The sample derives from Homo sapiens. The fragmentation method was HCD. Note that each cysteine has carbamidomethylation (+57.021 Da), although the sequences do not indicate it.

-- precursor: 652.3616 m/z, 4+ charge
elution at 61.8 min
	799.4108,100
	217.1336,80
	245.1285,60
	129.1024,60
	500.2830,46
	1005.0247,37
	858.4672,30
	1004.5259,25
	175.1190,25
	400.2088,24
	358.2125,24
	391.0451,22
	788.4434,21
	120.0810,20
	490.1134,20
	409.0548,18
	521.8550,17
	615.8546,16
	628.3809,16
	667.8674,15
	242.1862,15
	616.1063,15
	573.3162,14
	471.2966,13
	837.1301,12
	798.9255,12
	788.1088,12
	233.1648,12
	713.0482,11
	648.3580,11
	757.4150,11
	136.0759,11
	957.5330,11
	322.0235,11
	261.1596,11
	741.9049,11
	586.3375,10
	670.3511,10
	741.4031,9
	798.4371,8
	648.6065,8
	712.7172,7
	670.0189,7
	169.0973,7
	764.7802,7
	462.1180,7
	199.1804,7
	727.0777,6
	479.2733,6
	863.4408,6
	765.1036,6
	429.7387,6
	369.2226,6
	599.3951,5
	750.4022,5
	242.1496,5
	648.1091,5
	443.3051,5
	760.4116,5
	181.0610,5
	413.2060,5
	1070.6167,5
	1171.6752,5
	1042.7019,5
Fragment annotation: 120.0810 (immonium F) | 136.0759 (immonium Y) | 175.1190 (y1) | 217.1336 (a2) | 233.1648 (internal-FI-CO) | 242.1862 (internal-LK) | 245.1285 (b2) | 261.1596 (internal-FI) | 358.2125 (b3) | 413.2060 (internal-PSVE) | 429.7387 (y7++) | 443.3051 (a4) | 471.2966 (b4) | 479.2733 (y8++) | 500.2830 (y4) | 586.3375 (y10++) | 599.3951 (b5) | 628.3809 (y5) | 648.1091 (p-NH3++++) | 648.3580 (p-NH3++++ 13C) | 648.6065 (p-NH3++++ 13C2) | 667.8674 (y11++) | 670.0189 (y17+++) | 670.3511 (y17+++ 13C) | 712.7172 (y18+++) | 713.0482 (y18+++ 13C) | 741.4031 (y12++) | 741.9049 (y12++ 13C) | 750.4022 (y19+++) | 757.4150 (y6) | 788.1088 (y20+++) | 788.4434 (y20+++ 13C) | 798.4371 (y13++) | 837.1301 (y21+++) | 858.4672 (y7) | 957.5330 (y8) | 1004.5259 (y17++) | 1005.0247 (y17++ 13C) | 1070.6167 (y9) | 1171.6752 (y10)
Sequence: PFILKPSVENFYTLVTEKPLDR (prob. 99%)
Monoisotopic mass: 2605.4156 Da